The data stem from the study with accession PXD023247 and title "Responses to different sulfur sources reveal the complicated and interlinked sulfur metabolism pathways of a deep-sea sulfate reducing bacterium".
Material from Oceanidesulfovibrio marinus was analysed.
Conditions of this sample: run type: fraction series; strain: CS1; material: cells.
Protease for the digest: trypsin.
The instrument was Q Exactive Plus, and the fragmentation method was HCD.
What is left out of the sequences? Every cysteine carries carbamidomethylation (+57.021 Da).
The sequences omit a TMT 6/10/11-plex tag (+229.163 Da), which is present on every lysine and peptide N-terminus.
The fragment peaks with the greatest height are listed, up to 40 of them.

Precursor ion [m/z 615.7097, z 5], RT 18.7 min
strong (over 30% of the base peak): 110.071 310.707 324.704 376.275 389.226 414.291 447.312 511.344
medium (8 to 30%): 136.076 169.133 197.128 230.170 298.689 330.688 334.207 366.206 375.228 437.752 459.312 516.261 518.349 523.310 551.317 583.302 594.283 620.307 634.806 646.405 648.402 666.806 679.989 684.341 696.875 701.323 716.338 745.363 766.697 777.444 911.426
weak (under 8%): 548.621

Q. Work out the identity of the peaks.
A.
m/z 376.28: y1
m/z 523.31: y2
m/z 330.69: y3++
m/z 366.21: y4++
m/z 516.26: y7++
m/z 666.81: y10++
m/z 716.34: y11++
m/z 701.32: y17+++
m/z 766.70: y19+++
m/z 911.43: y23+++
m/z 414.29: b2
m/z 511.34: b3
m/z 648.40: b4
m/z 324.70: b4++
m/z 777.44: b5
m/z 389.23: b5++
m/z 437.75: b6++
m/z 551.32: b9++
m/z 696.88: b11++
m/z 548.62: b13+++
m/z 459.31: y2-CH4SO
m/z 298.69: y3-CH4SO++
m/z 334.21: y4-CH4SO++
m/z 634.81: y10-CH4SO++
m/z 684.34: y11-CH4SO++
m/z 169.13: int PV-CO
m/z 197.13: int PV
m/z 110.07: immonium H
m/z 136.08: immonium Y
m/z 230.17: tag ion

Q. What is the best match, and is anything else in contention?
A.
* LAPHEPVAGYQHNVGEDNADAHM[Oxidation]K: 0.99

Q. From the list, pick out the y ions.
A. y1, y2, y3, y4, y7, y10, y11, y17, y19 and y23.

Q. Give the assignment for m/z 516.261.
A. m/z 516.261 is identified as y7++, representing the last 7 residues (NADAHMK), charge 2+.

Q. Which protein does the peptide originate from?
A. YjbQ family protein (DQK91_00015, A0A6P1ZP61), residues 70 to 93; the same sequence is also encoded elsewhere (other genes: 1).